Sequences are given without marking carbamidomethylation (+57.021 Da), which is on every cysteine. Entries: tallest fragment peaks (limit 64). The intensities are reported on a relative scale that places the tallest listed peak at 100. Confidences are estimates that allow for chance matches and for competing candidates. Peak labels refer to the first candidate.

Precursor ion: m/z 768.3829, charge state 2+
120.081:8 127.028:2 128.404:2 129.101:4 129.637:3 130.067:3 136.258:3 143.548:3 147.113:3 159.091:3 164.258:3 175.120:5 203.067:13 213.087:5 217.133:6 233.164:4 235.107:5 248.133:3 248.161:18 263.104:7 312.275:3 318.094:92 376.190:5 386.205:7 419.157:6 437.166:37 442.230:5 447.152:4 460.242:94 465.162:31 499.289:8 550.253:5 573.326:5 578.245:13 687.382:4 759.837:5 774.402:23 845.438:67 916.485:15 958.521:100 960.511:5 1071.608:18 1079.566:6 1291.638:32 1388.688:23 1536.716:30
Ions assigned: {"y1": 147.113, "y2": 248.161, "y4": 460.242, "y5": 573.326, "y7": 774.402, "y8": 845.438, "y9": 958.521, "y10": 1071.608, "b2": 203.067, "b3": 318.094, "b4": 465.162, "b5": 578.245, "y1-H2O": 129.101, "y4-H2O": 442.230, "b4-H2O": 447.152, "a4": 437.166, "a5": 550.253, "internal PD": 213.087, "internal DF-CO": 235.107, "internal DF": 263.104, "internal DFI": 376.190, "internal IASN": 386.205, "immonium F": 120.081}
Leading candidate: SDDFIIASNLPDTK [0.99]
Formula: C67H106N16O25
Mass error: -0.2 ppm
Explained intensity: 76%
Backbone bonds with an ion: 10 of 13
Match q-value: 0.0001
From protein: DNA repair protein REV1 (LOC113495806, A0A7E5VQY9)
Residues: 80-93
Taxon: Trichoplusia ni
Neutral mass: 1534.751 Da
Stretches of unproven order: S1-D2, S8-N9, P11-D12

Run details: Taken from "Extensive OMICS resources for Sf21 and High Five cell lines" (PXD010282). Species in the dataset: Spodoptera frugiperda and Trichoplusia ni. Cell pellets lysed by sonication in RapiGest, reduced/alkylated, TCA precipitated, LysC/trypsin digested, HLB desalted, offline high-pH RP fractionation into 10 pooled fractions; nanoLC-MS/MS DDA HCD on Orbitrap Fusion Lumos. The sample: strain: High Five; material: cells; extract: tryptic peptides, high pH reversed-phase prefractionated; method: MaxQuant Andromeda peak list, HCD FTMS. The proteins were cleaved with trypsin. The peak lists were processed by MaxQuant, which moves fragments of known charge to their 1+ m/z.